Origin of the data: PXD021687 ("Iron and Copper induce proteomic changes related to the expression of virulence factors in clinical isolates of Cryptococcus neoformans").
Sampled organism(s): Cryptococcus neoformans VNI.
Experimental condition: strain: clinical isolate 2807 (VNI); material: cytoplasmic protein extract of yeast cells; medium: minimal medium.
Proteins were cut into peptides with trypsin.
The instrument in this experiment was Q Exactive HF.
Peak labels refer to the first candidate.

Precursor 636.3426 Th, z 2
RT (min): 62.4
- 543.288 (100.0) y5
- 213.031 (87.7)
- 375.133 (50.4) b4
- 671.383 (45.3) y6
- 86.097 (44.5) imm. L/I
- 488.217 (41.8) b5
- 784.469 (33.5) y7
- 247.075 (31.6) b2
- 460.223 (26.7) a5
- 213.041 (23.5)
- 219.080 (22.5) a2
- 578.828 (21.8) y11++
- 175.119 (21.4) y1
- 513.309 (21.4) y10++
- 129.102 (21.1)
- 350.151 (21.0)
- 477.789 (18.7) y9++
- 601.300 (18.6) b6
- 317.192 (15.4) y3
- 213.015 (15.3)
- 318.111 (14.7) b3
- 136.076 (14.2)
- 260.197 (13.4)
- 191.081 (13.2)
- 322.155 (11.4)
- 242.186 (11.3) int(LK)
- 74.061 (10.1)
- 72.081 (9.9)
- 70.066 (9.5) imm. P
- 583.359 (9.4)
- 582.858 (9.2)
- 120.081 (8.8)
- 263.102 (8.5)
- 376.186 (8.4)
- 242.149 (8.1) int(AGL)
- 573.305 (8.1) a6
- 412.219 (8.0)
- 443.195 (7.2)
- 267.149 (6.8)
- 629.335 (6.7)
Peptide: DMAGLLKPEAAR
Certainty: 99%
Chemical formula: C54H94N16O17S | Calculated monoisotopic mass: 1270.6704 Da | Intensity explained: 64% | Bonds covered: 9 of 11 | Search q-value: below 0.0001 | Order not shown by the fragments: P8-E9